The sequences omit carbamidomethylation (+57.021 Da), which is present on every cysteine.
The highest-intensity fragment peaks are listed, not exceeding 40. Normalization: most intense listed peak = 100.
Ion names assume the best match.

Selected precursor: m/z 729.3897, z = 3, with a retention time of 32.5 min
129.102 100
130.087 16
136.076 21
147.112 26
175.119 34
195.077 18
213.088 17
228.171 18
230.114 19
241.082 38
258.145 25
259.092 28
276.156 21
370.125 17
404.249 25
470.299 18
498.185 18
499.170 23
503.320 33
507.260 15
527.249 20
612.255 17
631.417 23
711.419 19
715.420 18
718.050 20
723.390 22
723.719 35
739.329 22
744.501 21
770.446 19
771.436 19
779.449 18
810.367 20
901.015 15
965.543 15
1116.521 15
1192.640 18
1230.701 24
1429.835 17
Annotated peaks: 147.112 -> y1 +K, 276.156 -> y2 +E, 404.249 -> y3 +K, 503.320 -> y4 +V, 631.417 -> y5 +K, 744.501 -> y6 +L, 1230.701 -> y10, 1429.835 -> y12 +AK, 715.420 -> y12++, 779.449 -> y13++ +Q, 129.102 -> y1-H2O, 130.087 -> y1-NH3, 258.145 -> y2-H2O, 770.446 -> y13-H2O++, 241.082 -> b2-NH3, 370.125 -> b3-NH3, 498.185 -> b4-H2O, 499.170 -> b4-NH3, 612.255 -> b5-NH3, 739.329 -> b6-H2O, 810.367 -> b7-H2O, 527.249 -> b9-H2O++, 230.114 -> a2, 723.390 -> parent-H2O+++, 723.719 -> parent-NH3+++, 228.171 -> internal-KV, 259.092 -> internal-EE
Proposed sequence: QEEELQAKDEELLKVKEK
ID confidence: firm, 99%
Other contenders: none in contention
PTMs: none
Calculated monoisotopic mass: 2185.1478 Da
Precursor error: -0.2 ppm
Cleavages seen: 9 of 17
Neutral mass: 2185.147 Da
Residues whose order the peaks leave open: Q1-L5, A7-K8, D9-L12

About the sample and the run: Sample from Homo sapiens. Experimental condition: clinical group: histologically normal; time: fetal; material: ovary; extract: basic reversed-phase peptide fractionation; method: basic reversed-phase fractionation, LTQ Orbitrap Elite; fraction: 24. Proteolysis: trypsin. Fragment ions were generated by HCD.